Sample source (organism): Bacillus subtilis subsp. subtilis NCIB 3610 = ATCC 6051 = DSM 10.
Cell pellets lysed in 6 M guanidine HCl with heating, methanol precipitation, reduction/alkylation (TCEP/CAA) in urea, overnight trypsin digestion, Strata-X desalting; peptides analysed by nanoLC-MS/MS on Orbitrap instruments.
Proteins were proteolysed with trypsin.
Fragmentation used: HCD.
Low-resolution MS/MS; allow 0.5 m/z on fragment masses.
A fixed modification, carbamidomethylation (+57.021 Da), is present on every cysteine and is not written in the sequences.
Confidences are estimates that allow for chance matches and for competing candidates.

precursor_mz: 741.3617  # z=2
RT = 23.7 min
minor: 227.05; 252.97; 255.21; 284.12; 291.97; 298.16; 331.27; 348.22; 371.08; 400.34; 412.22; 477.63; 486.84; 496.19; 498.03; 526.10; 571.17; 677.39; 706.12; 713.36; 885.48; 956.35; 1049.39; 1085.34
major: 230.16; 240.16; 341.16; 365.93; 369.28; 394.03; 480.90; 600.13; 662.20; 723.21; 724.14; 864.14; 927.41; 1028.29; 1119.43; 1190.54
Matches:
#1 KYAAAISDGMGNGAR, 90%
Mods: none; Cleavages seen: 4 of 14; Order taken from the database: K1-Y2, A4-I6, S7-D8, G9-R15
Fragment matches:
291.97  b2
600.13  b6-H2O
662.20  y7
677.39  y14(2+) or a7
864.14  y9
1119.43  y12
1190.54  y13